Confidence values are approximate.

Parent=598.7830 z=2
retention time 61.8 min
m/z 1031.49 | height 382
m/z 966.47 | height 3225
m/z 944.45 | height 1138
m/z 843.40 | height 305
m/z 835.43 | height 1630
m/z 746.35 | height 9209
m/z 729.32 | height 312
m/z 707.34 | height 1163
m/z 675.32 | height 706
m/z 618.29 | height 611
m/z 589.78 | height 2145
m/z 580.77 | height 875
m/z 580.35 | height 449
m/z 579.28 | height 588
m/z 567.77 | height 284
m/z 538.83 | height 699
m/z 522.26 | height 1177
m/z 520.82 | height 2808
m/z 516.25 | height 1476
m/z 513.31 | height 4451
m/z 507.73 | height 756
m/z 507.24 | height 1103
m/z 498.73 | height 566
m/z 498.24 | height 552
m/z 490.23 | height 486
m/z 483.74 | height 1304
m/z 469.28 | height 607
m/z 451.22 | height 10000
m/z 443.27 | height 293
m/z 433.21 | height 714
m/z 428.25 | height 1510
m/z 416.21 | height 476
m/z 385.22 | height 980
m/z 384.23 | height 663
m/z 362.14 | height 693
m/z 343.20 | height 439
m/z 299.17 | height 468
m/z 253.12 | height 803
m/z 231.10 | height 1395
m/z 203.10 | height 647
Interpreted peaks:
  253.12 y2
  451.22 y4
  522.26 y5
  579.28 y6
  707.34 y7
  835.43 y8
  966.47 y9
  483.74 y9(2+)
  231.10 b2
  362.14 b3
  490.23 b4
  618.29 b5
  675.32 b6
  746.35 b7
  843.40 b8
  944.45 b9
  1031.49 b10
  516.25 b10(2+)
  433.21 y4-H2O
  729.32 b7-NH3
  507.24 b10-H2O(2+)
  507.73 b10-NH3(2+)
  203.10 a2
  589.78 precursor-H2O(2+)
  385.22 internal-KQGA
Peptide candidates:
1. TEMKQGAPTSF (99%)
PTMs: none
Precursor mass error: -2.4 ppm
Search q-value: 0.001
Stretches of unproven order: T1-E2

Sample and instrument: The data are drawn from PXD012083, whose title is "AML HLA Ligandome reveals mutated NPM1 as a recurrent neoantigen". The material is from Homo sapiens. Sample details: material: peripheral blood mononuclear cells; clinical group: acute myeloid leukemia; extract: HLA-bound peptides (immunoprecipitation). Was there a digestion step? No, the peptides were measured without protease treatment. Dissociation method: CID.